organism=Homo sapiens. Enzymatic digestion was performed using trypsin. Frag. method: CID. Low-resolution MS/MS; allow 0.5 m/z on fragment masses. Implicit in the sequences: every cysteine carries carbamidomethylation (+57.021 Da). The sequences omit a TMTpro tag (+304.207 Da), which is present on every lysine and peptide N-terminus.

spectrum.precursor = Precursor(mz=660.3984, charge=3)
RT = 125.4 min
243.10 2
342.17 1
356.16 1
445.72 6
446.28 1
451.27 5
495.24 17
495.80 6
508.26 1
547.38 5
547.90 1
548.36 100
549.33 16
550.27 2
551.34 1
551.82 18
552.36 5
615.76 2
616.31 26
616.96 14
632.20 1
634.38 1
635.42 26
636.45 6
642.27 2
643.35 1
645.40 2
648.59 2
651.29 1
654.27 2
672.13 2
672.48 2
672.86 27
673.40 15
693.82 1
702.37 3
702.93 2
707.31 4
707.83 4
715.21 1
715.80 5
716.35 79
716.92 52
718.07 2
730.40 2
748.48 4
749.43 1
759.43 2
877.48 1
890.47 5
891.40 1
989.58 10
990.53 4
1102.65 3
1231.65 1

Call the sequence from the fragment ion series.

Precursor (3+) at m/z 660.3984: neutral mass 1978.173 Da.

From the C-terminus, the y series, with water plus one proton (19.018) as its origin:
y1 451.27: +432.25 = K(+304.21)
y2 548.36: +97.09 = P
y3 635.42: +87.06 = S
y4 748.48: +113.06 = L/I
Last y ion to MH+: 1230.70 = residues left unassigned

b ladder (N-terminus first), start = proton (1.007):
b ion 759.43: +758.42 = residues left unassigned
b ion 890.47: +131.04 = M
b ion 989.58: +99.11 = V
b ion 1102.65: +113.07 = L/I
b ion 1231.65: +129.00 = E

From these steps alone: <gap 758.42>MVLELSPK. Read L as L or I.

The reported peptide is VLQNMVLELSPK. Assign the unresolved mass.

The gap of 758.42 is (+304.21)-VLQN, calculated 758.461.
Whole peptide: calculated 1978.178 Da, measured 1978.173.

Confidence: 0.99
Identified fragments: 548.36: y(2), 716.35: b(10)(2+), 672.86: b(9)(2+), 616.31: b(8)(2+), 635.42: y(3), 551.82: b(7)(2+), 495.24: b(6)(2+), 549.33: y(2) isotope, 989.58: b(6), 636.45: y(3) isotope, 445.72: b(5)(2+), 890.47: b(5), 451.27: y(1), 707.31: b(10)-H2O(2+), 748.48: y(4), 1102.65: b(7), 759.43: b(4), 1231.65: b(8), 749.43: y(4) isotope, 891.40: b(5) isotope